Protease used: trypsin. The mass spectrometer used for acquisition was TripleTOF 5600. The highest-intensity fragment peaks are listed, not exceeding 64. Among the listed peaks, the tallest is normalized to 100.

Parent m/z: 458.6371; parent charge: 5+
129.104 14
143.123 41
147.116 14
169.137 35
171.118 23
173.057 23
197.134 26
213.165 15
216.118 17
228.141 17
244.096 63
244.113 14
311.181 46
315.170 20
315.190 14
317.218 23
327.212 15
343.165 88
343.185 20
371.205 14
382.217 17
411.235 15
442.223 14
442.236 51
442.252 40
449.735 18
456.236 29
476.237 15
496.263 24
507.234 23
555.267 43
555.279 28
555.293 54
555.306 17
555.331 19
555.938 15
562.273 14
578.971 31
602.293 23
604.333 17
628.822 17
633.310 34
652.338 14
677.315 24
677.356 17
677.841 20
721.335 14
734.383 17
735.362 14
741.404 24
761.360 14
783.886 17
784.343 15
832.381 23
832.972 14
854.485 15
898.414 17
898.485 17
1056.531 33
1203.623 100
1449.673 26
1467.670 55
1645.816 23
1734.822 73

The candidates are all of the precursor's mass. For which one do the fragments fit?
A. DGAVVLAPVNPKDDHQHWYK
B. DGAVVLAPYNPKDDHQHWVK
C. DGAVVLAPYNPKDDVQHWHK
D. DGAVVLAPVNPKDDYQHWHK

Candidate A: DGAVVLAPVNPKDDHQHWYK. Matched fragment ions of the b and y series: 19 for A, 11 for B, 12 for C and 17 for D.

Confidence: 99%
Labelled peaks: 129.10 is y1-H2O, 147.12 is y1, 173.06 is b2, 213.17 is int VL, 244.10 is b3, 315.17 is a4, 343.17 is b4, 442.24 is b5, 449.74 is y6++, 496.26 is y3, 507.23 is y7++, 555.27 is y13+++, 555.31 is b6, 578.97 is y14+++, 633.31 is y4, 677.32 is y10++, 721.34 is int PKDDHQ, 761.36 is y5, 783.89 is y12++, 832.38 is y13++, 898.41 is y6, 1449.67 is y11-H2O, 1467.67 is y11, 1645.82 is y13-H2O, 1734.82 is y14